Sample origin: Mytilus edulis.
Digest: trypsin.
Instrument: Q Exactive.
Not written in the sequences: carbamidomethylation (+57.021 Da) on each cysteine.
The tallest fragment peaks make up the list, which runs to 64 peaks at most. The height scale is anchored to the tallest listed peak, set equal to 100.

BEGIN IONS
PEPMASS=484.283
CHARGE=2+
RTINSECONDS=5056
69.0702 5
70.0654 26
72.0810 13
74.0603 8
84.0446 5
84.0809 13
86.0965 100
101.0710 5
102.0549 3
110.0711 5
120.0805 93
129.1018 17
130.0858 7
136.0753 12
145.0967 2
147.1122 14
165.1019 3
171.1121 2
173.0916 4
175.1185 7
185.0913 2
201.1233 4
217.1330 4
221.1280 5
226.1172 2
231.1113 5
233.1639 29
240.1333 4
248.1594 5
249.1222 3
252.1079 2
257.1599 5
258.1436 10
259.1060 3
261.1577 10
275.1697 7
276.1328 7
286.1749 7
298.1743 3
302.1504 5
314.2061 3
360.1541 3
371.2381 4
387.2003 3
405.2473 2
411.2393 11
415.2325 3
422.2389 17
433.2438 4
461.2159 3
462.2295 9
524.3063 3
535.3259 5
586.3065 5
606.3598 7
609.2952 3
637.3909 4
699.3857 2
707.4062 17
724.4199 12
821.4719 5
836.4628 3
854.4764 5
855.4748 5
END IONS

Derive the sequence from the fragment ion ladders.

The precursor at m/z 484.283 with charge 2+ has a neutral mass of 966.551 Da.

Series: y; read from: C-terminus; start: water plus a proton (19.018):
y1 147.1122: +128.0944 = K
y2 275.1697: +128.0575 = Q
y3 422.2389: +147.0692 = F
y4 535.3259: +113.0870 = L/I
y5 606.3598: +71.0339 = A
y6 707.4062: +101.0464 = T
y7 854.4764: +147.0702 = F
Between the last y ion and the whole peptide (MH+): 113.08 = L/I

b-ion ladder, read starting at the N-terminus, from a single proton (1.007):
b2 261.1577: +260.1504 = maybe F + L/I; order not shown
b4 433.2438: +172.0861 = maybe A + T; order not shown

IFTAIFQK, calculated mass 966.554 Da, is the peptide that was matched. These steps cannot tell L from I.

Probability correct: 0.99
Assigned peaks: {"147.11": "y1", "275.17": "y2", "422.24": "y3", "535.33": "y4", "606.36": "y5", "707.41": "y6", "854.48": "y7", "261.16": "b2", "433.24": "b4", "129.10": "y1-H2O", "130.09": "y1-NH3", "257.16": "y2-H2O", "258.14": "y2-NH3", "836.46": "y7-H2O", "415.23": "b4-H2O", "233.16": "a2", "405.25": "a4", "145.10": "internal TA-CO", "173.09": "internal TA", "221.13": "internal FT-CO", "231.11": "internal FT-H2O", "249.12": "internal FT", "276.13": "internal FQ", "286.17": "internal TAI", "74.06": "immonium T", "84.04": "immonium Q-NH3", "84.08": "immonium K-NH3", "86.10": "immonium L/I", "101.07": "immonium Q", "120.08": "immonium F", "855.47": "y7+i"}